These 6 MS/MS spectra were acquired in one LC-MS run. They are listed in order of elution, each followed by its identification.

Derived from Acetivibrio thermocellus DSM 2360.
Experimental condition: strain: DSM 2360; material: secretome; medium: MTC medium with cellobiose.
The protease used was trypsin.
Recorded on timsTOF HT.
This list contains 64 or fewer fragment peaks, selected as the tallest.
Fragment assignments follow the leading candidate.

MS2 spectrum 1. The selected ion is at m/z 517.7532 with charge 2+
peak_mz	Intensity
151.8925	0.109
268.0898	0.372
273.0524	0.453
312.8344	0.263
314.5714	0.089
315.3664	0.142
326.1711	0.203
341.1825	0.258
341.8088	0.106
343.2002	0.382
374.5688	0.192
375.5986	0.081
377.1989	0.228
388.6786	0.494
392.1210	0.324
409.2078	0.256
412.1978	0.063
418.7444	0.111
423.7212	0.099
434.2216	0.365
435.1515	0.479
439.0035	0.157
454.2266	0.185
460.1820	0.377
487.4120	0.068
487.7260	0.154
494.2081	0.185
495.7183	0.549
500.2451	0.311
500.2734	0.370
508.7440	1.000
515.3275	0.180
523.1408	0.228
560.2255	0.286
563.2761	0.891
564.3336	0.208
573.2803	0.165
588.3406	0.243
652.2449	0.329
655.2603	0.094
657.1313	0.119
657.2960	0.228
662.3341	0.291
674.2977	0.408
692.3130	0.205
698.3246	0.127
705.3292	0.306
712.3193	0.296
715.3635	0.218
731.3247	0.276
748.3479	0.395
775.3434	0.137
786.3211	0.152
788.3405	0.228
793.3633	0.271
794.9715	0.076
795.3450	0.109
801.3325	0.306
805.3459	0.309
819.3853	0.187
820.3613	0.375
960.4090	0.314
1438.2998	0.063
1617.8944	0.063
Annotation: 434.22 -> y4 | 563.28 -> y5 +E | 692.31 -> y6 +E | 793.36 -> y7 +T | 343.20 -> b3 +QLT | 674.30 -> y6-H2O | 775.34 -> y7-H2O | 388.68 -> y7-NH3^2 | 326.17 -> b3-NH3 | 454.23 -> b4-H2O | 712.32 -> b6-H2O | 508.74 -> prec-H2O^2
Call: QLTEEEASK
Confidence: 99%
Formula: C42H71N11O19; Species: Acetivibrio thermocellus; Order not shown by the fragments: Q1-L2, E6-K9

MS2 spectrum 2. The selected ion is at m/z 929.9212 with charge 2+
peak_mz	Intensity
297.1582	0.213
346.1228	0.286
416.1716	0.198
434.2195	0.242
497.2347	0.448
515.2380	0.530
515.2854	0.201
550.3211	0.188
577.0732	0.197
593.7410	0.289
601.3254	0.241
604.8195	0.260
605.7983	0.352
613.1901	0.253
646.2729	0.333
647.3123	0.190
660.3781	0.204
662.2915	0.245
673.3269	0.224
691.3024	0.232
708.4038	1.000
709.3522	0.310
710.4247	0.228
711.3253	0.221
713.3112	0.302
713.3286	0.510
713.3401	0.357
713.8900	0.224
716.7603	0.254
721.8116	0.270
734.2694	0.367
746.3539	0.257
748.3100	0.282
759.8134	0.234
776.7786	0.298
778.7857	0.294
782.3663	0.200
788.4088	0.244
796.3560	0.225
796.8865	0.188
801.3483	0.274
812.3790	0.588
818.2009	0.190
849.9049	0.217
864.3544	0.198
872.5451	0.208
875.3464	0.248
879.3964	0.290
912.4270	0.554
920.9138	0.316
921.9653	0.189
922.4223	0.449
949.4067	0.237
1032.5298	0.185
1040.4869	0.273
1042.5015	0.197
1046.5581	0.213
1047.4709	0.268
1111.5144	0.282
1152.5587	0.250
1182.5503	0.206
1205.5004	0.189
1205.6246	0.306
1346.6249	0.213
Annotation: 434.22 -> y4 | 711.33 -> y6 +YN | 812.38 -> y7 +T | 1040.49 -> y9 +EV | 1111.51 -> y10 +A | 879.40 -> y16^2 | 691.30 -> b6 | 748.31 -> b7 +G | 1047.47 -> b10 +AEV | 801.35 -> b8-H2O | 920.91 -> prec-H2O^2
Call: TISEEMGAEVTYNDATK
Confidence: 90%
Formula: C77H123N19O32S; Species: Acetivibrio thermocellus; Order not shown by the fragments: I2-M6, E9-V10, Y12-N13, D14-K17

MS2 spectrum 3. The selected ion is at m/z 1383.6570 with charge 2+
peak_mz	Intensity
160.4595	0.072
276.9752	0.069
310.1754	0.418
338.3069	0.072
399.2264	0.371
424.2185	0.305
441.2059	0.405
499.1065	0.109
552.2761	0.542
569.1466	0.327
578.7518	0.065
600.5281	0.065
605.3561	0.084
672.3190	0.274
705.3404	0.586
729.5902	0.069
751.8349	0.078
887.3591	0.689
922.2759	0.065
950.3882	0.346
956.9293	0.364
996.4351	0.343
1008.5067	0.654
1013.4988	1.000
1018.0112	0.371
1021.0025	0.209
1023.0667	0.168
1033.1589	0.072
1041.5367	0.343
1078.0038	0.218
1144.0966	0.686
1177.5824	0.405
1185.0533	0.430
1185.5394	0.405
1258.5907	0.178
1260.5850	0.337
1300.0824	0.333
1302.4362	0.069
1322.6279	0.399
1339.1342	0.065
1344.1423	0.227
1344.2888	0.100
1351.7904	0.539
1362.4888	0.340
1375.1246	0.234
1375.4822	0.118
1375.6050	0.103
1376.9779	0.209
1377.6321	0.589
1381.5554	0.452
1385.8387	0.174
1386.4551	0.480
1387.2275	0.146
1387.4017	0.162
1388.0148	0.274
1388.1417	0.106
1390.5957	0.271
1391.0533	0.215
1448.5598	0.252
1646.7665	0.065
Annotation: 310.18 -> y2 +YK | 424.22 -> y3 +N | 552.28 -> y4 +Q | 1013.50 -> y9 | 1258.59 -> y11 +MN | 1078.00 -> y19^2 | 399.23 -> b4 | 1322.63 -> b13 | 1375.12 -> prec-NH3^2
Call: GLLDGVGMQSHINADMNGFSGIQNYK
Confidence: 90%
Formula: C118H184N34O39S2; Species: Acetivibrio thermocellus; Order not shown by the fragments: G1-D4, G5-G7, M8-N13, A14-D15, M16-N17, G18-I22, Y25-K26

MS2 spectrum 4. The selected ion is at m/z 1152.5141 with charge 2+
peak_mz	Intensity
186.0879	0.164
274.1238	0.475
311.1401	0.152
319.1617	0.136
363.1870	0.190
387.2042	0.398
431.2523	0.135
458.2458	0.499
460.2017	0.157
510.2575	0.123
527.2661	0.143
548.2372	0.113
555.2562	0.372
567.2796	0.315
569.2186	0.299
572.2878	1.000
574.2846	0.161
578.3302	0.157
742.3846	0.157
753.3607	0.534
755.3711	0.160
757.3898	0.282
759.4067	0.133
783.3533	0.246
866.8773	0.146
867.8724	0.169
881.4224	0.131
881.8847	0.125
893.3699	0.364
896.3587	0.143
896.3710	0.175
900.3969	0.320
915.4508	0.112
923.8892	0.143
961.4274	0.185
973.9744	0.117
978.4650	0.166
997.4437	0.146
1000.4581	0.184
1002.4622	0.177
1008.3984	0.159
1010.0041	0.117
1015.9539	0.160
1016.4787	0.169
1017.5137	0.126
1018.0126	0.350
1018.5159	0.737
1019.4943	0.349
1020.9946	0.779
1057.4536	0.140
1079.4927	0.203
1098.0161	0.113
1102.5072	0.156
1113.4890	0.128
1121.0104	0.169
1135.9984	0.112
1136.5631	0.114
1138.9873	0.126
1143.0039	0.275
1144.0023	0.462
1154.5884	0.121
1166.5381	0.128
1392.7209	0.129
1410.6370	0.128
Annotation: 363.19 -> y3 +TDK | 510.26 -> y4 +F | 567.28 -> y5 +G | 753.36 -> y6 +W | 900.40 -> y7 +M(+15.99) | 866.88 -> y14^2 | 923.89 -> y15^2 +N | 1015.95 -> y17^2 +LA | 274.12 -> b2 +IC(+57.02) | 387.20 -> b3 +L | 458.25 -> b4 +A | 572.29 -> b5 +N | 1057.45 -> b9 | 555.26 -> b5-NH3 | 1144.00 -> prec-NH3^2
Call: IC(+57.02)LANPNC(+57.02)NTFVM(+15.99)WGFTDK
Confidence: 99%
Formula: C101H150N26O30S3; Species: Acetivibrio thermocellus; Order not shown by the fragments: I1-C2, P6-N9, T10-V12, T17-K19

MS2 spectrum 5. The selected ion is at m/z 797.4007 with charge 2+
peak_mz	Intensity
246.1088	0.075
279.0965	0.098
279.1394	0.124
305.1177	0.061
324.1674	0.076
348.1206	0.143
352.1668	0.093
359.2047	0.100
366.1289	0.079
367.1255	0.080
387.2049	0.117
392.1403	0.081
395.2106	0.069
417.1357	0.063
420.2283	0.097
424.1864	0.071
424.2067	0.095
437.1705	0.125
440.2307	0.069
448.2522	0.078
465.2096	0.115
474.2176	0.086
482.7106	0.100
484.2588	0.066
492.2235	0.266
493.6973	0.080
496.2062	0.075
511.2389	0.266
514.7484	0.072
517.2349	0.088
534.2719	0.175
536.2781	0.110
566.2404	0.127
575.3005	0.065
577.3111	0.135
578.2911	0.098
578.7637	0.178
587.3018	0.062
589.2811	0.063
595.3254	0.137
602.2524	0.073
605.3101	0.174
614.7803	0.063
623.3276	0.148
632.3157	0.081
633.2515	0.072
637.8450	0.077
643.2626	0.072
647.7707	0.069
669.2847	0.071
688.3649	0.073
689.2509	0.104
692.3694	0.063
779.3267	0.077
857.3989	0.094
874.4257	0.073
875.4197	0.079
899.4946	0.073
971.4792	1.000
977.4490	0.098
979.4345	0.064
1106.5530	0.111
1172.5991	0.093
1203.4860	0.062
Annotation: 688.36 -> y6 | 874.43 -> y8 +GE | 971.48 -> y9 +P | 352.17 -> b3 +GFF | 623.33 -> b6 +ASI | 857.40 -> y8-NH3 | 534.27 -> y10-NH3^2 | 492.22 -> b5-H2O | 605.31 -> b6-H2O | 324.17 -> a3 | 595.33 -> a6
Call: GFFASIPGELEEAAR
Confidence: 90%
Formula: C72H108N18O23; Species: Acetivibrio thermocellus; Order not shown by the fragments: G1-F3, A4-I6, G8-E9, L10-R15

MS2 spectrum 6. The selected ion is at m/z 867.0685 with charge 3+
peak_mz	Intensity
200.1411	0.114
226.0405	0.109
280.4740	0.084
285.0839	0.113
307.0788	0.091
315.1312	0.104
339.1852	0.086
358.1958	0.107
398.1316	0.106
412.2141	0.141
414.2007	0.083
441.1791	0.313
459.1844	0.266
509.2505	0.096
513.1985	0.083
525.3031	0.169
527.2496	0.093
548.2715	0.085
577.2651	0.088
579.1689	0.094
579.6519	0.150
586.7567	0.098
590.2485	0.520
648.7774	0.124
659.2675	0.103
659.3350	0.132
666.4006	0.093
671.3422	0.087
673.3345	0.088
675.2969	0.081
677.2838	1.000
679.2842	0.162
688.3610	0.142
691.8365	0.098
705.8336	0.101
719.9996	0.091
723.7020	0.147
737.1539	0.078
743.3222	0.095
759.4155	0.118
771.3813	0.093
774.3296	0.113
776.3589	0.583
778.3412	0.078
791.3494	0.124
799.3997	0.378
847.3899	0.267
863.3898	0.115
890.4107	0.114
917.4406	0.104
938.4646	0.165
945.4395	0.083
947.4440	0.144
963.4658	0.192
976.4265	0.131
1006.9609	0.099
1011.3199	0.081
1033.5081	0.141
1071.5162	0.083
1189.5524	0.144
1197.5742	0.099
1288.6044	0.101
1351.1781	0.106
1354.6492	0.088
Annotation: 590.25 -> y5 | 677.28 -> y6 +S | 776.36 -> y7 +V | 847.39 -> y8 +A | 976.43 -> y9 +E | 1189.55 -> y11 +VN | 1288.60 -> y12 +V | 459.18 -> b4 | 799.40 -> b7 +LNL | 1033.51 -> b9 +YA | 659.27 -> y6-H2O | 586.76 -> y11-NH3^2 | 441.18 -> b4-H2O | 945.44 -> b8-NH3 | 315.13 -> NEA internal | 414.20 -> VNEA internal | 513.20 -> YAYD internal | 525.30 -> PSLNL internal | 688.36 -> PSLNLY internal
Call: (-17.03)-QYPSLNLYAYDVVNEAVSDDANR
Confidence: 90%
Formula: C114H167N29O41; Species: Acetivibrio thermocellus; Order not shown by the fragments: Q1-S4, L5-L7, Y8-A9, Y10-D11, V13-N14, D19-R23